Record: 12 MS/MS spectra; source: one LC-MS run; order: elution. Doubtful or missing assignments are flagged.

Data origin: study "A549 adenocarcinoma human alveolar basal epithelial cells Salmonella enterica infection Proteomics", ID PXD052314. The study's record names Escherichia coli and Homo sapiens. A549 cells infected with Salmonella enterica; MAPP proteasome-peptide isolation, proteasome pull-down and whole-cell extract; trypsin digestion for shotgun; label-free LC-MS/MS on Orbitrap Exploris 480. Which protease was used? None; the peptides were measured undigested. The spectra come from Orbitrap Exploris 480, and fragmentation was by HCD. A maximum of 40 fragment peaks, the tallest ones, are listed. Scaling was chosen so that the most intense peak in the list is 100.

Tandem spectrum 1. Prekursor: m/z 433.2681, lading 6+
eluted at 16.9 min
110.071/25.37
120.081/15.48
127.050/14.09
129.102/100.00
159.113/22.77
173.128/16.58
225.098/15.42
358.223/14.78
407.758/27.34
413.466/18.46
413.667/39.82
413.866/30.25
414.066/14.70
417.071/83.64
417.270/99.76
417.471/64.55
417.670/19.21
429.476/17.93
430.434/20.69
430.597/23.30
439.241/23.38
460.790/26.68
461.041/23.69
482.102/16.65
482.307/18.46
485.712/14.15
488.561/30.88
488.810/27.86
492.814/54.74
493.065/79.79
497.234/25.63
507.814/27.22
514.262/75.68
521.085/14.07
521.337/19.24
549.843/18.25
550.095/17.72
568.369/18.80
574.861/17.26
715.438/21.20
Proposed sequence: GNKVDIKDRKVKAKSIVFHRKK [about even]
Fragment ions:
110.071/25.37 = H immonium
120.081/15.48 = F immonium
127.050/14.09 = unassigned
129.102/100.00 = y1-18
159.113/22.77 = unassigned
173.128/16.58 = unassigned
225.098/15.42 = unassigned
358.223/14.78 = y5(2+)
407.758/27.34 = y6(2+)
413.466/18.46 = unassigned
413.667/39.82 = unassigned
413.866/30.25 = unassigned
414.066/14.70 = unassigned
417.071/83.64 = unassigned
417.270/99.76 = unassigned
417.471/64.55 = unassigned
417.670/19.21 = unassigned
429.476/17.93 = unassigned
430.434/20.69 = precursor-17(6+)
430.597/23.30 = precursor-17(6+) isotope
439.241/23.38 = unassigned
460.790/26.68 = unassigned
461.041/23.69 = unassigned
482.102/16.65 = unassigned
482.307/18.46 = unassigned
485.712/14.15 = unassigned
488.561/30.88 = unassigned
488.810/27.86 = unassigned
492.814/54.74 = unassigned
493.065/79.79 = unassigned
497.234/25.63 = b5-17
507.814/27.22 = y8(2+)
514.262/75.68 = b5
521.085/14.07 = unassigned
521.337/19.24 = unassigned
549.843/18.25 = unassigned
550.095/17.72 = unassigned
568.369/18.80 = y4
574.861/17.26 = unassigned
715.438/21.20 = y5

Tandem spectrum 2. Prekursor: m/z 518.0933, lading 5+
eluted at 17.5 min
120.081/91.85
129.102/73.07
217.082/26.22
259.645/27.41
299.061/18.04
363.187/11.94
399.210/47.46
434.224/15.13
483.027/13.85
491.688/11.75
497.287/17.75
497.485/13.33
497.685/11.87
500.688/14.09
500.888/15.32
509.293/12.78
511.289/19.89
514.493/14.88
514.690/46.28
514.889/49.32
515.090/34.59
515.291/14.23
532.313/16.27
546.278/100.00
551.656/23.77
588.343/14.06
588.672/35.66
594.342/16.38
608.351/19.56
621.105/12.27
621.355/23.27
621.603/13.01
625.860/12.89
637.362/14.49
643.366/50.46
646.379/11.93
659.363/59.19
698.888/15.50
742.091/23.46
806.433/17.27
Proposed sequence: NRQFLFQKKHVGRSKAQVAKES [highly likely]
Fragment ions:
120.081/91.85 = F immonium
129.102/73.07 = unassigned
217.082/26.22 = y2-18
259.645/27.41 = unassigned
299.061/18.04 = unassigned
363.187/11.94 = y3
399.210/47.46 = b3
434.224/15.13 = y4
483.027/13.85 = unassigned
491.688/11.75 = unassigned
497.287/17.75 = unassigned
497.485/13.33 = unassigned
497.685/11.87 = unassigned
500.688/14.09 = unassigned
500.888/15.32 = unassigned
509.293/12.78 = unassigned
511.289/19.89 = unassigned
514.493/14.88 = precursor-18(5+)
514.690/46.28 = precursor-17(5+)
514.889/49.32 = precursor-17(5+) isotope
515.090/34.59 = precursor-17(5+) 2nd isotope
515.291/14.23 = precursor-17(5+) 3rd isotope
532.313/16.27 = unassigned
546.278/100.00 = b4
551.656/23.77 = y15(3+)
588.343/14.06 = unassigned
588.672/35.66 = unassigned
594.342/16.38 = y16(3+)
608.351/19.56 = unassigned
621.105/12.27 = unassigned
621.355/23.27 = y12-18(2+)
621.603/13.01 = unassigned
625.860/12.89 = unassigned
637.362/14.49 = unassigned
643.366/50.46 = y17(3+)
646.379/11.93 = unassigned
659.363/59.19 = b5
698.888/15.50 = y13(2+)
742.091/23.46 = b19(3+)
806.433/17.27 = b6

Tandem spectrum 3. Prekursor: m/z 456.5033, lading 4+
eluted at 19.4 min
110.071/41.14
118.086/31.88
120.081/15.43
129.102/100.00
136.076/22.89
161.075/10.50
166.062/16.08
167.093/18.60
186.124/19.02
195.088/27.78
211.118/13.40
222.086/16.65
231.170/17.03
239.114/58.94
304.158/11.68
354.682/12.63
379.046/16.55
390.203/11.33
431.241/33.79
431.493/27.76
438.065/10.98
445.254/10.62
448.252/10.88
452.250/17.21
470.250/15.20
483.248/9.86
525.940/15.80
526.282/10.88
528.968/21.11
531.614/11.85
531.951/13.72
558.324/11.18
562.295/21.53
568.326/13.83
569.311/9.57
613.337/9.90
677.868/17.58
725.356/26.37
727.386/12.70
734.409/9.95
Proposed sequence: THGKFHGTVKAENGKLV [highly likely]
Fragment ions:
110.071/41.14 = H immonium
118.086/31.88 = y1
120.081/15.43 = F immonium
129.102/100.00 = unassigned
136.076/22.89 = unassigned
161.075/10.50 = unassigned
166.062/16.08 = unassigned
167.093/18.60 = unassigned
186.124/19.02 = unassigned
195.088/27.78 = unassigned
211.118/13.40 = a2
222.086/16.65 = unassigned
231.170/17.03 = y2
239.114/58.94 = b2
304.158/11.68 = unassigned
354.682/12.63 = b6(2+)
379.046/16.55 = unassigned
390.203/11.33 = unassigned
431.241/33.79 = y16(4+)
431.493/27.76 = y16(4+) isotope
438.065/10.98 = unassigned
445.254/10.62 = unassigned
448.252/10.88 = unassigned
452.250/17.21 = precursor-17(4+)
470.250/15.20 = int(HGKF)
483.248/9.86 = b9(2+)
525.940/15.80 = unassigned
526.282/10.88 = unassigned
528.968/21.11 = y15(3+)
531.614/11.85 = b15(3+)
531.951/13.72 = b15(3+) isotope
558.324/11.18 = y11(2+)
562.295/21.53 = unassigned
568.326/13.83 = unassigned
569.311/9.57 = b16(3+)
613.337/9.90 = unassigned
677.868/17.58 = unassigned
725.356/26.37 = unassigned
727.386/12.70 = unassigned
734.409/9.95 = unassigned

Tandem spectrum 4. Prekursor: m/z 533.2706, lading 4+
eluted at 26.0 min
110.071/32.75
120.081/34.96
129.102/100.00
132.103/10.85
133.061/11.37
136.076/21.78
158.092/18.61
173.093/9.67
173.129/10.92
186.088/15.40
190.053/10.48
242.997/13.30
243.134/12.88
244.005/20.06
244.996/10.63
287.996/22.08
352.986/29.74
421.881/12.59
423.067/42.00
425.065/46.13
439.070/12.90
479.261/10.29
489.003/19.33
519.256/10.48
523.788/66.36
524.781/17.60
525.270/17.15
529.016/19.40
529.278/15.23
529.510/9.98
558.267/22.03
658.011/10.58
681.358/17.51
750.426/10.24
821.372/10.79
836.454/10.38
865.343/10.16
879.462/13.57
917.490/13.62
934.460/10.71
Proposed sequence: KEYHPDKNPNAGDKFKEI [about even]
Fragment ions:
110.071/32.75 = H immonium
120.081/34.96 = F immonium
129.102/100.00 = unassigned
132.103/10.85 = y1
133.061/11.37 = unassigned
136.076/21.78 = Y immonium
158.092/18.61 = unassigned
173.093/9.67 = unassigned
173.129/10.92 = unassigned
186.088/15.40 = unassigned
190.053/10.48 = unassigned
242.997/13.30 = unassigned
243.134/12.88 = y2-18
244.005/20.06 = unassigned
244.996/10.63 = unassigned
287.996/22.08 = unassigned
352.986/29.74 = unassigned
421.881/12.59 = unassigned
423.067/42.00 = unassigned
425.065/46.13 = unassigned
439.070/12.90 = unassigned
479.261/10.29 = unassigned
489.003/19.33 = unassigned
519.256/10.48 = unassigned
523.788/66.36 = unassigned
524.781/17.60 = unassigned
525.270/17.15 = unassigned
529.016/19.40 = precursor-17(4+)
529.278/15.23 = unassigned
529.510/9.98 = unassigned
558.267/22.03 = b4
658.011/10.58 = unassigned
681.358/17.51 = unassigned
750.426/10.24 = unassigned
821.372/10.79 = unassigned
836.454/10.38 = y7
865.343/10.16 = unassigned
879.462/13.57 = unassigned
917.490/13.62 = unassigned
934.460/10.71 = unassigned

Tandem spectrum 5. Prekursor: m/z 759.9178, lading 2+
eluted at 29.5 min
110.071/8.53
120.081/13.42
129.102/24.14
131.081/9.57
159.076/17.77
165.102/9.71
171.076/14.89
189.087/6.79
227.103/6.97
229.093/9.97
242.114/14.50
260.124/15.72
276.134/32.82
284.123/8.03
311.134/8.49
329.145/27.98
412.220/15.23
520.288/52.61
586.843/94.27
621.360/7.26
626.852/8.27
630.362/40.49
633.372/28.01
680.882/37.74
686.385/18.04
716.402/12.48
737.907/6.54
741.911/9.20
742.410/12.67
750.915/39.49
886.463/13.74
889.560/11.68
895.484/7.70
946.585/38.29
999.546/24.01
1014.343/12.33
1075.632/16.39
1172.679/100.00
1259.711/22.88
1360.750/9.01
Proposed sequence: SATSPEGKKLPRTF [almost certain]
Fragment ions:
110.071/8.53 = unassigned
120.081/13.42 = F immonium
129.102/24.14 = unassigned
131.081/9.57 = a2
159.076/17.77 = b2
165.102/9.71 = unassigned
171.076/14.89 = int(TS-18)
189.087/6.79 = int(TS)
227.103/6.97 = int(PE)
229.093/9.97 = unassigned
242.114/14.50 = b3-18
260.124/15.72 = b3
276.134/32.82 = unassigned
284.123/8.03 = int(PEG)
311.134/8.49 = unassigned
329.145/27.98 = b4-18
412.220/15.23 = int(PEGK)
520.288/52.61 = y4
586.843/94.27 = y10(2+)
621.360/7.26 = y11-18(2+)
626.852/8.27 = b12(2+)
630.362/40.49 = y11(2+)
633.372/28.01 = y5
680.882/37.74 = y12(2+)
686.385/18.04 = unassigned
716.402/12.48 = y13(2+)
737.907/6.54 = unassigned
741.911/9.20 = unassigned
742.410/12.67 = unassigned
750.915/39.49 = precursor-18(2+)
886.463/13.74 = b9
889.560/11.68 = y7
895.484/7.70 = unassigned
946.585/38.29 = y8
999.546/24.01 = b10
1014.343/12.33 = unassigned
1075.632/16.39 = y9
1172.679/100.00 = y10
1259.711/22.88 = y11
1360.750/9.01 = y12

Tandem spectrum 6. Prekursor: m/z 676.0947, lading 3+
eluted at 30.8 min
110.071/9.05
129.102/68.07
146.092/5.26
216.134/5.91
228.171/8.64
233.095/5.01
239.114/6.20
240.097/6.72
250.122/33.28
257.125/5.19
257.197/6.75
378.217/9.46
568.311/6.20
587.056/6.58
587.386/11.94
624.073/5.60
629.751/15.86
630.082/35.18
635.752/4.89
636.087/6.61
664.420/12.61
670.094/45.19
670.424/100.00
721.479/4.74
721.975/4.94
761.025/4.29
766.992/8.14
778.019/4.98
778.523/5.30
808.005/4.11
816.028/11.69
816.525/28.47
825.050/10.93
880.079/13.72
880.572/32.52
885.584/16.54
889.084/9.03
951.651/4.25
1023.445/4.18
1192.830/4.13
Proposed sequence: QQSKILKVIRKNLVKKC [about even]; or QQSKILKVIRKNIVKKC [about even]
Mass alone cannot separate the I and L versions.
Fragment ions (top candidate):
110.071/9.05 = unassigned
129.102/68.07 = unassigned
146.092/5.26 = unassigned
216.134/5.91 = int(SK)
228.171/8.64 = int(KV)
233.095/5.01 = y2-17
239.114/6.20 = b2-18
240.097/6.72 = b2-17
250.122/33.28 = y2
257.125/5.19 = b2
257.197/6.75 = int(KK)
378.217/9.46 = y3
568.311/6.20 = b5-17
587.056/6.58 = unassigned
587.386/11.94 = unassigned
624.073/5.60 = unassigned
629.751/15.86 = unassigned
630.082/35.18 = unassigned
635.752/4.89 = unassigned
636.087/6.61 = unassigned
664.420/12.61 = unassigned
670.094/45.19 = precursor-18(3+)
670.424/100.00 = precursor-17(3+)
721.479/4.74 = y12(2+)
721.975/4.94 = y12(2+) isotope
761.025/4.29 = unassigned
766.992/8.14 = b13-17(2+)
778.019/4.98 = y13(2+)
778.523/5.30 = y13(2+) isotope
808.005/4.11 = unassigned
816.028/11.69 = b14-18(2+)
816.525/28.47 = b14-17(2+)
825.050/10.93 = unassigned
880.079/13.72 = b15-18(2+)
880.572/32.52 = b15-17(2+)
885.584/16.54 = y15(2+)
889.084/9.03 = b15(2+)
951.651/4.25 = unassigned
1023.445/4.18 = unassigned
1192.830/4.13 = unassigned

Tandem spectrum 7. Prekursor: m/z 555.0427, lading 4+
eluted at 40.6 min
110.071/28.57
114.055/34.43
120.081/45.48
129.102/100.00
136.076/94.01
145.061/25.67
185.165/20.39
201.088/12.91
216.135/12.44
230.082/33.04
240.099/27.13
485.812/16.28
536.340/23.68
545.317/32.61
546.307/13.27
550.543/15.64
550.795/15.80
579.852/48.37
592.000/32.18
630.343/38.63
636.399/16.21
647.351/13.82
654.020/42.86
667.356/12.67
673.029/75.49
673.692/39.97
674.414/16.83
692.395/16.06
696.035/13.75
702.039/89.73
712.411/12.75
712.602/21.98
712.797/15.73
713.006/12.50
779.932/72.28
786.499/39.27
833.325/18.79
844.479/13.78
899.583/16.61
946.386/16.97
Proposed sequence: [Acetyl]-ASGADSKGDDLSTAILKQKNR [almost certain]
Fragment ions:
110.071/28.57 = unassigned
114.055/34.43 = b1
120.081/45.48 = unassigned
129.102/100.00 = unassigned
136.076/94.01 = unassigned
145.061/25.67 = int(SG)
185.165/20.39 = unassigned
201.088/12.91 = b2
216.135/12.44 = int(SK)
230.082/33.04 = unassigned
240.099/27.13 = b3-18
485.812/16.28 = y8(2+)
536.340/23.68 = y9(2+)
545.317/32.61 = y4
546.307/13.27 = unassigned
550.543/15.64 = precursor-18(4+)
550.795/15.80 = precursor-18(4+) isotope
579.852/48.37 = y10(2+)
592.000/32.18 = y16(3+)
630.343/38.63 = y17(3+)
636.399/16.21 = y11(2+)
647.351/13.82 = unassigned
654.020/42.86 = y18(3+)
667.356/12.67 = unassigned
673.029/75.49 = y19(3+)
673.692/39.97 = unassigned
674.414/16.83 = unassigned
692.395/16.06 = unassigned
696.035/13.75 = unassigned
702.039/89.73 = y20(3+)
712.411/12.75 = unassigned
712.602/21.98 = unassigned
712.797/15.73 = unassigned
713.006/12.50 = unassigned
779.932/72.28 = y14(2+)
786.499/39.27 = y6
833.325/18.79 = unassigned
844.479/13.78 = unassigned
899.583/16.61 = y7
946.386/16.97 = b10

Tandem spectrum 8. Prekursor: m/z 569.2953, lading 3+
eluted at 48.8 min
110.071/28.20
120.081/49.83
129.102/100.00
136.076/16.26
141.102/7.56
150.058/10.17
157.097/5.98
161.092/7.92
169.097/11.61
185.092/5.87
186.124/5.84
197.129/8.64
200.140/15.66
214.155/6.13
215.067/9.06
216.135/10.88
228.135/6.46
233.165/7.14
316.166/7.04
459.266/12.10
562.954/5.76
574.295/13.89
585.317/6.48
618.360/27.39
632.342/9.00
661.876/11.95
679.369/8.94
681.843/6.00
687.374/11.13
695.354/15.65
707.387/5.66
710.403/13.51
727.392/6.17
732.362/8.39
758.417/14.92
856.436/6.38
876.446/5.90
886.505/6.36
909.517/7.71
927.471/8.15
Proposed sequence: TSKPAFFAEKLHQAM [almost certain]
Fragment ions:
110.071/28.20 = H immonium
120.081/49.83 = F immonium
129.102/100.00 = unassigned
136.076/16.26 = unassigned
141.102/7.56 = unassigned
150.058/10.17 = y1
157.097/5.98 = unassigned
161.092/7.92 = a2
169.097/11.61 = unassigned
185.092/5.87 = unassigned
186.124/5.84 = unassigned
197.129/8.64 = unassigned
200.140/15.66 = unassigned
214.155/6.13 = unassigned
215.067/9.06 = unassigned
216.135/10.88 = unassigned
228.135/6.46 = unassigned
233.165/7.14 = unassigned
316.166/7.04 = int(PAF)
459.266/12.10 = unassigned
562.954/5.76 = unassigned
574.295/13.89 = unassigned
585.317/6.48 = unassigned
618.360/27.39 = unassigned
632.342/9.00 = b6
661.876/11.95 = unassigned
679.369/8.94 = b12(2+)
681.843/6.00 = unassigned
687.374/11.13 = unassigned
695.354/15.65 = y12(2+)
707.387/5.66 = unassigned
710.403/13.51 = unassigned
727.392/6.17 = y6
732.362/8.39 = unassigned
758.417/14.92 = unassigned
856.436/6.38 = y7
876.446/5.90 = unassigned
886.505/6.36 = unassigned
909.517/7.71 = unassigned
927.471/8.15 = y8

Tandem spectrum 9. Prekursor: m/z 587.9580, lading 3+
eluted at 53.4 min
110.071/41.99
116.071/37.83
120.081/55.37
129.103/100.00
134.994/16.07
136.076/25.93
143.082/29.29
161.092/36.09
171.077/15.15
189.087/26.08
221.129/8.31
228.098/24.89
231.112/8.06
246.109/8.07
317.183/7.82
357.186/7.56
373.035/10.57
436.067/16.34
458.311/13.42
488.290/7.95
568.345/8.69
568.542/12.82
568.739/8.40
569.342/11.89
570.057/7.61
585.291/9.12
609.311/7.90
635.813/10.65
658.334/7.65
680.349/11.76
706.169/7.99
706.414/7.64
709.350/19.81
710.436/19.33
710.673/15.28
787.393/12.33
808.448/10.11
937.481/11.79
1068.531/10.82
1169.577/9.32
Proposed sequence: TSRFTTMLSTFANRE [highly likely]
Fragment ions:
110.071/41.99 = unassigned
116.071/37.83 = unassigned
120.081/55.37 = F immonium
129.103/100.00 = unassigned
134.994/16.07 = unassigned
136.076/25.93 = unassigned
143.082/29.29 = unassigned
161.092/36.09 = a2
171.077/15.15 = b2-18
189.087/26.08 = b2
221.129/8.31 = unassigned
228.098/24.89 = unassigned
231.112/8.06 = unassigned
246.109/8.07 = unassigned
317.183/7.82 = unassigned
357.186/7.56 = unassigned
373.035/10.57 = unassigned
436.067/16.34 = unassigned
458.311/13.42 = unassigned
488.290/7.95 = unassigned
568.345/8.69 = unassigned
568.542/12.82 = unassigned
568.739/8.40 = unassigned
569.342/11.89 = unassigned
570.057/7.61 = unassigned
585.291/9.12 = y10(2+)
609.311/7.90 = unassigned
635.813/10.65 = y11(2+)
658.334/7.65 = unassigned
680.349/11.76 = unassigned
706.169/7.99 = unassigned
706.414/7.64 = unassigned
709.350/19.81 = y12(2+)
710.436/19.33 = unassigned
710.673/15.28 = unassigned
787.393/12.33 = y13(2+)
808.448/10.11 = unassigned
937.481/11.79 = y8
1068.531/10.82 = y9
1169.577/9.32 = y10

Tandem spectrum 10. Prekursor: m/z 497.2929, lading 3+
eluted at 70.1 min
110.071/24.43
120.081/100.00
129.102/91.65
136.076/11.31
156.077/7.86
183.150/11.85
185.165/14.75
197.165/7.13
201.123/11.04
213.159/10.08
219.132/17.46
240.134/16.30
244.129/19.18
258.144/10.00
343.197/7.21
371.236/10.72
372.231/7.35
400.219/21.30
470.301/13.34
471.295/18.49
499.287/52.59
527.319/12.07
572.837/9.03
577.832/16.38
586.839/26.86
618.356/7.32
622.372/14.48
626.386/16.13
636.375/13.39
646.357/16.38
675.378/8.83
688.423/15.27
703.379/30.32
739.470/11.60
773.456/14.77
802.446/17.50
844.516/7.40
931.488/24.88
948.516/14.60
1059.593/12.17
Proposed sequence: KDGVVFGVEKLVLS [almost certain]
Fragment ions:
110.071/24.43 = unassigned
120.081/100.00 = F immonium
129.102/91.65 = unassigned
136.076/11.31 = unassigned
156.077/7.86 = unassigned
183.150/11.85 = unassigned
185.165/14.75 = int(LV-28)
197.165/7.13 = unassigned
201.123/11.04 = y2-18
213.159/10.08 = int(LV)
219.132/17.46 = y2
240.134/16.30 = int(EK-18)
244.129/19.18 = b2
258.144/10.00 = int(EK)
343.197/7.21 = unassigned
371.236/10.72 = unassigned
372.231/7.35 = unassigned
400.219/21.30 = b4
470.301/13.34 = int(VEKL)
471.295/18.49 = a5
499.287/52.59 = b5
527.319/12.07 = unassigned
572.837/9.03 = unassigned
577.832/16.38 = b11-18(2+)
586.839/26.86 = b11(2+)
618.356/7.32 = unassigned
622.372/14.48 = unassigned
626.386/16.13 = unassigned
636.375/13.39 = b12(2+)
646.357/16.38 = b6
675.378/8.83 = a7
688.423/15.27 = y6
703.379/30.32 = b7
739.470/11.60 = unassigned
773.456/14.77 = unassigned
802.446/17.50 = b8
844.516/7.40 = y8
931.488/24.88 = b9
948.516/14.60 = unassigned
1059.593/12.17 = b10

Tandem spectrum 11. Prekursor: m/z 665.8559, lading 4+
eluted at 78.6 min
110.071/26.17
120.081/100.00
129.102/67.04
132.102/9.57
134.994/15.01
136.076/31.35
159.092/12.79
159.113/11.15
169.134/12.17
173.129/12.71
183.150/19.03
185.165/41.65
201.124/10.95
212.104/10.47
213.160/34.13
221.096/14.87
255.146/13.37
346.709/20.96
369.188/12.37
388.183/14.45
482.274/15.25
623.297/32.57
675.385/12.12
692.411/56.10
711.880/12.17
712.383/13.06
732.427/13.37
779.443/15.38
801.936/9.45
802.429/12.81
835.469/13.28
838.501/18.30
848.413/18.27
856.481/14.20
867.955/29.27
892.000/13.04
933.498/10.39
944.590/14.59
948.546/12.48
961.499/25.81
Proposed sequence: YRSCLPQIKLYGPTNFSPIINHV [highly likely]
Fragment ions:
110.071/26.17 = H immonium
120.081/100.00 = F immonium
129.102/67.04 = unassigned
132.102/9.57 = unassigned
134.994/15.01 = unassigned
136.076/31.35 = Y immonium
159.092/12.79 = unassigned
159.113/11.15 = unassigned
169.134/12.17 = unassigned
173.129/12.71 = unassigned
183.150/19.03 = unassigned
185.165/41.65 = unassigned
201.124/10.95 = unassigned
212.104/10.47 = unassigned
213.160/34.13 = unassigned
221.096/14.87 = unassigned
255.146/13.37 = y2
346.709/20.96 = y6(2+)
369.188/12.37 = y3
388.183/14.45 = unassigned
482.274/15.25 = y4
623.297/32.57 = b5
675.385/12.12 = y6-17
692.411/56.10 = y6
711.880/12.17 = b12(2+)
712.383/13.06 = b12(2+) isotope
732.427/13.37 = unassigned
779.443/15.38 = y7
801.936/9.45 = b14-18(2+)
802.429/12.81 = unassigned
835.469/13.28 = unassigned
838.501/18.30 = unassigned
848.413/18.27 = b7
856.481/14.20 = unassigned
867.955/29.27 = b15(2+)
892.000/13.04 = unassigned
933.498/10.39 = a8
944.590/14.59 = unassigned
948.546/12.48 = unassigned
961.499/25.81 = b8

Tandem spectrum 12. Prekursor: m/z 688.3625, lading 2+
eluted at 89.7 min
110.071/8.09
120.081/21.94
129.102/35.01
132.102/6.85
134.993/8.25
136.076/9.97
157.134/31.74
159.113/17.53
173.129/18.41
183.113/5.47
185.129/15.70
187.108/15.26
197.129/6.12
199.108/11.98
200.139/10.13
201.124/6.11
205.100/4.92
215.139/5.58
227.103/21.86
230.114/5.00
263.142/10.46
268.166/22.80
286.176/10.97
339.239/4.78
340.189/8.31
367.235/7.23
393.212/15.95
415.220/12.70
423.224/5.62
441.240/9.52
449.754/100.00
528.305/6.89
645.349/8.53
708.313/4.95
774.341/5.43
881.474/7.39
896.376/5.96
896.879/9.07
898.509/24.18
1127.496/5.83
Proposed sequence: SVIDIINGEATML [highly likely]
Fragment ions:
110.071/8.09 = unassigned
120.081/21.94 = unassigned
129.102/35.01 = unassigned
132.102/6.85 = y1
134.993/8.25 = unassigned
136.076/9.97 = unassigned
157.134/31.74 = unassigned
159.113/17.53 = a2
173.129/18.41 = unassigned
183.113/5.47 = unassigned
185.129/15.70 = unassigned
187.108/15.26 = b2
197.129/6.12 = unassigned
199.108/11.98 = unassigned
200.139/10.13 = unassigned
201.124/6.11 = unassigned
205.100/4.92 = unassigned
215.139/5.58 = unassigned
227.103/21.86 = unassigned
230.114/5.00 = unassigned
263.142/10.46 = y2
268.166/22.80 = unassigned
286.176/10.97 = unassigned
339.239/4.78 = unassigned
340.189/8.31 = unassigned
367.235/7.23 = unassigned
393.212/15.95 = unassigned
415.220/12.70 = b4
423.224/5.62 = unassigned
441.240/9.52 = unassigned
449.754/100.00 = unassigned
528.305/6.89 = b5
645.349/8.53 = unassigned
708.313/4.95 = unassigned
774.341/5.43 = unassigned
881.474/7.39 = unassigned
896.376/5.96 = unassigned
896.879/9.07 = unassigned
898.509/24.18 = unassigned
1127.496/5.83 = unassigned